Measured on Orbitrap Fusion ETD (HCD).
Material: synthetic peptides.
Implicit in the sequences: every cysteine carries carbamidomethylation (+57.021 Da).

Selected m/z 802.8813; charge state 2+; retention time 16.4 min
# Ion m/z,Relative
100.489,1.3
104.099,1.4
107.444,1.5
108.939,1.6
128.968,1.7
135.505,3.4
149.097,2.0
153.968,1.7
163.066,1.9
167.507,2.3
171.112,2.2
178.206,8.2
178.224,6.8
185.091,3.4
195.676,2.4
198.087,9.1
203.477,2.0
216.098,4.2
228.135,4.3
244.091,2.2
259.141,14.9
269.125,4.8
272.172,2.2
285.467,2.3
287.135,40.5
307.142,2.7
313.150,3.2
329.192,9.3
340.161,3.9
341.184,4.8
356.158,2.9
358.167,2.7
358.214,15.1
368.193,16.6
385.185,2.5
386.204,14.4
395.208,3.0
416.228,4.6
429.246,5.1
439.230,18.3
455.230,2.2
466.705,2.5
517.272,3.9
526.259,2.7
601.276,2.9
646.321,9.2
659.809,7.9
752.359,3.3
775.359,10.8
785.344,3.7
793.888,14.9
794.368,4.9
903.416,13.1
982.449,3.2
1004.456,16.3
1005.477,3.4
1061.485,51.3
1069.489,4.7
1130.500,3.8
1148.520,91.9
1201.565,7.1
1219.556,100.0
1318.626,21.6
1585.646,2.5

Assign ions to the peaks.
y12: 1219.56
y11: 1148.52
y10: 1061.49
b4: 287.14
y13: 1318.63
b6-H2O: 439.23
b5-H2O: 368.19
y9: 1004.46
a5: 358.21
a4: 259.14
b5: 386.20
y8: 903.42
y7: 775.36
y3: 329.19
y6: 646.32
b3-H2O: 198.09
y13++: 659.81
precursor-NH3++: 794.37
b4-H2O: 269.13
y4: 416.23
internal GAV: 228.14
b3: 216.10
y5: 517.27
y11-H2O: 1130.50
b7-H2O: 526.26
y2: 272.17
internal AV: 171.11

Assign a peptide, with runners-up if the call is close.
{"GTGAVASGTQEETSGPR": "99%"}

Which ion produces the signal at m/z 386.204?
It is b5 at m/z 386.204: the first 5 residues (GTGAV), charge 1+.

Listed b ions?
b3, b4 and b5.